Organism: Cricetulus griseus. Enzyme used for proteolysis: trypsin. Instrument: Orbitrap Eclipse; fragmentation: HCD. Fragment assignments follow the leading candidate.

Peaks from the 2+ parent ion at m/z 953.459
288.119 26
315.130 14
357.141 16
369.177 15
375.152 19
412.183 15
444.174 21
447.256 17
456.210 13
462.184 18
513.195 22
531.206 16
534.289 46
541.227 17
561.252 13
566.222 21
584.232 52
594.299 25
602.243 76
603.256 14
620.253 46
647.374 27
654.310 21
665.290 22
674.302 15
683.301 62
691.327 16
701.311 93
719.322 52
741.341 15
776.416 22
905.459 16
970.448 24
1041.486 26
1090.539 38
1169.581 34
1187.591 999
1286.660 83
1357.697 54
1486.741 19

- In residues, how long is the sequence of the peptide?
  Residues: 19.

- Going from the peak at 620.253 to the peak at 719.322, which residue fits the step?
  It works out to 99.069, which fits valine (V) (residue mass 99.068).

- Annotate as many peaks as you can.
  m/z 288.119: internal-SEA
m/z 315.130: b4-H2O
m/z 375.152: internal-SSEA
m/z 412.183: internal-PGQE
m/z 444.174: internal-GQEE
m/z 447.256: y4
m/z 531.206: b6-H2O
m/z 534.289: y5
m/z 541.227: internal-PGQEE
m/z 594.299: y11²⁺
m/z 602.243: b7-H2O
m/z 620.253: b7
m/z 647.374: y6
m/z 654.310: internal-PGQEEL
m/z 691.327: a8
m/z 701.311: b8-H2O
m/z 719.322: b8
m/z 776.416: y7
m/z 905.459: y8
m/z 1090.539: y10
m/z 1169.581: y11-H2O
m/z 1187.591: y11
m/z 1286.660: y12
m/z 1357.697: y13
m/z 1486.741: y14

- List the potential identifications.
  GTSSSEAVPGQEELSTQAK
Confidence in the match: 0.99
Runners-up: n/a

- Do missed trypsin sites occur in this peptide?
  No, none.

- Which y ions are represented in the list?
  y4, y5, y6, y7, y8, y10, y11, y12, y13 and y14.

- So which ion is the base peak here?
  m/z 1187.591 corresponds to y11, i.e. the last 11 residues (PGQEELSTQAK), charge 1+.